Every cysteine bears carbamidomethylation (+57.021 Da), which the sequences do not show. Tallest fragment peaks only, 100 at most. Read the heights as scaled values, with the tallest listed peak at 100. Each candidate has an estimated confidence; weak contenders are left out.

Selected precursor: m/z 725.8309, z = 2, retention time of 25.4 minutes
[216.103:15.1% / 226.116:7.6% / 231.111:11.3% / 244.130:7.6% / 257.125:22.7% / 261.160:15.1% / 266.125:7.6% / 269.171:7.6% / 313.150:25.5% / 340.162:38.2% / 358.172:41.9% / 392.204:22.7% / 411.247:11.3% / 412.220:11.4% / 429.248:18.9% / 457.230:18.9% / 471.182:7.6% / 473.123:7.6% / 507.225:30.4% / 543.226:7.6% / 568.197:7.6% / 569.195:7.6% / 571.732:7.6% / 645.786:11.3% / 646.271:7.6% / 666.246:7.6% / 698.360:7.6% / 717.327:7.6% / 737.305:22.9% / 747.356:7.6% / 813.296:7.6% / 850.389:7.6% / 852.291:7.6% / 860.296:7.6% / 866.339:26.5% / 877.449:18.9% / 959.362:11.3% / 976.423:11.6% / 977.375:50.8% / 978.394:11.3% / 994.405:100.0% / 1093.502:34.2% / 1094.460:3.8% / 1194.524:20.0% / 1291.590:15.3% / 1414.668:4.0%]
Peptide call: AANTVQETEDMNK [99%]
Molecular formula: C57H95N17O25S | Theoretical neutral mass: 1449.6406 Da | Mass error: +4.6 ppm | Matched intensity: 61% | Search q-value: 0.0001 | Measured neutral mass: 1449.647 Da | Order not fixed by the main ion series: A1-N3, T8-E9, N12-K13
Peak identities:
  244.130 y2-NH3
  257.125 b3
  261.160 y2
  340.162 b4-H2O
  358.172 b4
  392.204 y3
  507.225 y4
  645.786 y11-H2O++
  646.271 y11-NH3++
  717.327 p-NH3++
  737.305 y6
  866.339 y7
  976.423 y8-H2O
  977.375 y8-NH3
  994.405 y8
  1093.502 y9
  1194.524 y10

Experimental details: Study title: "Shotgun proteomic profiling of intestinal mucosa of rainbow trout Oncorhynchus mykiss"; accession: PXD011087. organism=Oncorhynchus mykiss. Conditions of this sample: material: posterior intestinal mucosa; treatment: mock exposure (sterile tryptic soya broth); time: 3 days post exposure; extract: FASP tryptic digest. The peptides come from proteins digested with trypsin. The experiment used TripleTOF 5600 as its mass spectrometer.